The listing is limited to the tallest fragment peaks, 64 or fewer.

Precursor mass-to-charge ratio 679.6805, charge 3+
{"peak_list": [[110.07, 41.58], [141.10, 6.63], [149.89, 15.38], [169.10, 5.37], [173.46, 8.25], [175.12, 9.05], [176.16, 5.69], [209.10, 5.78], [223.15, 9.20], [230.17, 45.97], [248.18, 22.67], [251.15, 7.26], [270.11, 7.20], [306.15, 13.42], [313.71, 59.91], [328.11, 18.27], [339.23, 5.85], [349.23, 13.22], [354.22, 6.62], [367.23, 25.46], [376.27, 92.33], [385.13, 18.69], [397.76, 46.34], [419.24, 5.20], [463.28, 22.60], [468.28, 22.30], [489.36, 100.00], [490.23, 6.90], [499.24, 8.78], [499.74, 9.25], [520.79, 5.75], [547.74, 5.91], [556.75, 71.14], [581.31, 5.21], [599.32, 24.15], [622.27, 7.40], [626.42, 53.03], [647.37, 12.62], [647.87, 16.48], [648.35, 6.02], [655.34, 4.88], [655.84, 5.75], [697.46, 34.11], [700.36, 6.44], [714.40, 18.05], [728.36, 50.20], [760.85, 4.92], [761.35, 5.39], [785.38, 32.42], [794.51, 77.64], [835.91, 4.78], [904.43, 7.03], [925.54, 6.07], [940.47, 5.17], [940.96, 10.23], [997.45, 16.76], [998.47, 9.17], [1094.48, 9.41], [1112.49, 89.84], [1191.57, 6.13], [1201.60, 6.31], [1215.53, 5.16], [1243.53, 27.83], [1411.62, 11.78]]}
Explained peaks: y2+ at 489.36; y1+ at 376.27; b8+ at 1112.49; y5+ at 794.51; b8++ at 556.75; y3++ at 313.71; y3+ at 626.42; b4+ at 728.36; y5++ at 397.76; tag ion at 230.17; Imm-H at 110.07; y4+ at 697.46; b5+ at 785.38; b9+ at 1243.53; b1+ at 367.23; b3+ at 599.32; y6++ at 463.28; b2+ at 468.28; int GPDD at 385.13; int PDD at 328.11; b7+ at 997.45; int PAH at 306.15; y4++ at 349.23; b11+ at 1411.62; b8-H2O+ at 1094.48; b7++ 13C at 499.74; int HI-CO at 223.15; b7++ at 499.24; b9++ at 622.27; int HI at 251.15; int GPD at 270.11; b7-H2O++ at 490.23; int PA-CO at 141.10; a4+ at 700.36; y6+ at 925.54; b8-H2O++ at 547.74; a1+ at 339.23; int AH at 209.10; y7++ at 520.79; y10++ 13C at 655.84; int PA at 169.10; b3-H2O+ at 581.31; int PAHI at 419.24; a9+ at 1215.53; y10++ at 655.34; y13++ at 835.91
Proposed peptide: (tmt)-HTMEGPDDMPAHIK(tmt) [0.99]
Mods: a TMT 6/10/11-plex tag on the N-terminus and a TMT 6/10/11-plex tag on K14; Precursor error: -1.4 ppm; Bond coverage: 12 of 13; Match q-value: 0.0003; Measured neutral mass: 2036.020 Da; Order taken from the database: P6-D7

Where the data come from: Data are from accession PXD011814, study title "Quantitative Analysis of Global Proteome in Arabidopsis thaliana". Sample organism: Arabidopsis thaliana. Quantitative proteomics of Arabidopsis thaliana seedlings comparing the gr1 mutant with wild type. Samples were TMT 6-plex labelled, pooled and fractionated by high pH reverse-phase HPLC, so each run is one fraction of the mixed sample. Experimental condition: material: seedling. Digestion protease: trypsin. Precursors were fragmented using HCD; instrument: Q Exactive.